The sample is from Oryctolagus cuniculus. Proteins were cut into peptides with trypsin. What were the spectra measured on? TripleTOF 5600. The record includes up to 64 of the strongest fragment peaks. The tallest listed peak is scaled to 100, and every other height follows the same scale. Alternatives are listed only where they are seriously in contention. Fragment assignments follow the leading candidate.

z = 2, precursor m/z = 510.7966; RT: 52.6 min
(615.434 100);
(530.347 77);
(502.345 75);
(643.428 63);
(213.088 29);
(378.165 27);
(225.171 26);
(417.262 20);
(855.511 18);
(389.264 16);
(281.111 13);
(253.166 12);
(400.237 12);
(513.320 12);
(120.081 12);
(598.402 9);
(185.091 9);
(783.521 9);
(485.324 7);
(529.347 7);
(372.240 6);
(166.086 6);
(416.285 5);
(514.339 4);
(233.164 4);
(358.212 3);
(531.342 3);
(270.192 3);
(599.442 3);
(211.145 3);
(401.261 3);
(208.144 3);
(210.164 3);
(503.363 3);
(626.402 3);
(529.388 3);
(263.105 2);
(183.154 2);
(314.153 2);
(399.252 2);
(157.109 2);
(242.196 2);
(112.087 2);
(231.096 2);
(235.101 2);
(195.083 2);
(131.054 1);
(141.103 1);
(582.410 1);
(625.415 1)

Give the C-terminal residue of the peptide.
Phenylalanine, F.

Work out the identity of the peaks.
112.087 is imm. R-17; 120.081 is imm. F; 166.086 is y1; 185.091 is int PD-28; 211.145 is int IP; 213.088 is int PD; 242.196 is a2; 253.166 is b2-17; 263.105 is y2-18; 270.192 is b2; 281.111 is y2; 378.165 is y3; 389.264 is a3; 399.252 is b3-18; 400.237 is b3-17; 417.262 is b3; 513.320 is b4-17; 530.347 is b4; 615.434 is a5; 625.415 is b5-18; 626.402 is b5-17; 643.428 is b5; 855.511 is b7

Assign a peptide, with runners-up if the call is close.
RLFLIPDF
Confidence: 0.99
Alternative assignments: n/a